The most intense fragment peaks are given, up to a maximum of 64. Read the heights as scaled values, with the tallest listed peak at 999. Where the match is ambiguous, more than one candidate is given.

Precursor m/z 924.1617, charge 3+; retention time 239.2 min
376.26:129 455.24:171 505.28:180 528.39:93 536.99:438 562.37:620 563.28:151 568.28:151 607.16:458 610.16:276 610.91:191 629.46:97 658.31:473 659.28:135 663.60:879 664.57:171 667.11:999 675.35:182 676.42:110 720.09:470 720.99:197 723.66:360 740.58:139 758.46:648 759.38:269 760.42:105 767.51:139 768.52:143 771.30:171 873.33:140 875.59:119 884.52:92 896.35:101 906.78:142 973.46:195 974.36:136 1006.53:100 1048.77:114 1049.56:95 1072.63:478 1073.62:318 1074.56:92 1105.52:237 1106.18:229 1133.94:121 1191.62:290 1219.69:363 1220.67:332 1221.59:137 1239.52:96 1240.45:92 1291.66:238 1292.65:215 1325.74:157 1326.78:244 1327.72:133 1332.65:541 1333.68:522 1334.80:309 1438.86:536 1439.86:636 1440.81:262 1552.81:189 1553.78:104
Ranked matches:
  (+229.16)-AC(+57.02)ALLPDLEILPGGDMAEIGEK(+229.16), 90%
PTMs: a TMT 6/10/11-plex tag on the N-terminus, carbamidomethylation on C2 and a TMT 6/10/11-plex tag on K22 | Monoisotopic mass: 2769.4698 Da | Intensity explained: 46% | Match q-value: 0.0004 | Precursor neutral mass: 2769.463 Da | Residues the ladder does not order: A1-L5, P6-I10, G13-D15, A17-E18
Assigned peaks: 667.11 is y11++; 663.60 is b10++; 758.46 is b5; 562.37 is y3; 1332.65 is y11; 1438.86 is b11; 1333.68 is y11 isotope; 720.09 is b11++; 723.66 is y12++; 759.38 is b5 isotope; 1105.52 is b19++; 675.35 is y4; 505.28 is y2; 1325.74 is b10; 563.28 is y3 isotope; 768.52 is b12++; 740.58 is b5-H2O; 376.26 is y1; 1133.94 is b20++; 875.59 is y6; 1048.77 is b18++; 1006.53 is y7

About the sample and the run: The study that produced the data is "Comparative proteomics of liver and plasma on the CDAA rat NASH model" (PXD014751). The sample analysed here came from Rattus norvegicus. The proteins were cleaved with trypsin. Acquired on Orbitrap Fusion Lumos with CID. Fragment tolerance: 0.5 m/z.